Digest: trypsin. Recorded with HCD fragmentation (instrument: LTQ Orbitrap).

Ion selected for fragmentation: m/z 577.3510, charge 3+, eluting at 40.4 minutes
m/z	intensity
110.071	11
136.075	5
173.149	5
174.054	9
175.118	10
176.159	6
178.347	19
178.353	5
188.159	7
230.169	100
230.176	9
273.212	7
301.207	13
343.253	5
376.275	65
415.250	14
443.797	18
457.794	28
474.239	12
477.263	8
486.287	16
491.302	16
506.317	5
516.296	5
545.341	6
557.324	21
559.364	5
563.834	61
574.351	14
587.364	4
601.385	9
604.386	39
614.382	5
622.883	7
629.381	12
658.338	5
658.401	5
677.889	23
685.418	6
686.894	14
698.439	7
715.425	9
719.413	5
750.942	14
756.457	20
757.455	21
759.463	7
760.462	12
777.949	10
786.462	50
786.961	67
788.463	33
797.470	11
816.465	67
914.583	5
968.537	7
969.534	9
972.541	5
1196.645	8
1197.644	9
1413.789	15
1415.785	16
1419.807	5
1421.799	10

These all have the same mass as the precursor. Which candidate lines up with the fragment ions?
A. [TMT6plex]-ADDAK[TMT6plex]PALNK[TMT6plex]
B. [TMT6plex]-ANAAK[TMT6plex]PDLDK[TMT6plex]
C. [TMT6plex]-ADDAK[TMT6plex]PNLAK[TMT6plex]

B, that is, [TMT6plex]-ANAAK[TMT6plex]PDLDK[TMT6plex]. Counting the matched b and y ions gives 4 for A, 18 for B and 4 for C.

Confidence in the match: 0.99
Annotated peaks: 230.169 -> cleaved tag, 273.212 -> a1, 301.207 -> b1, 376.275 -> y1, 415.250 -> b2, 457.794 -> b5^2+, 486.287 -> b3, 491.302 -> y2, 506.317 -> b6^2+, 557.324 -> b4, 563.834 -> b7^2+, 587.364 -> y6^2+, 604.386 -> y3, 614.382 -> internal-NAAK[TMT6plex], 622.883 -> y7^2+, 658.401 -> y8^2+, 677.889 -> b9^2+, 715.425 -> y9^2+, 719.413 -> y4, 816.465 -> y5, 914.583 -> b5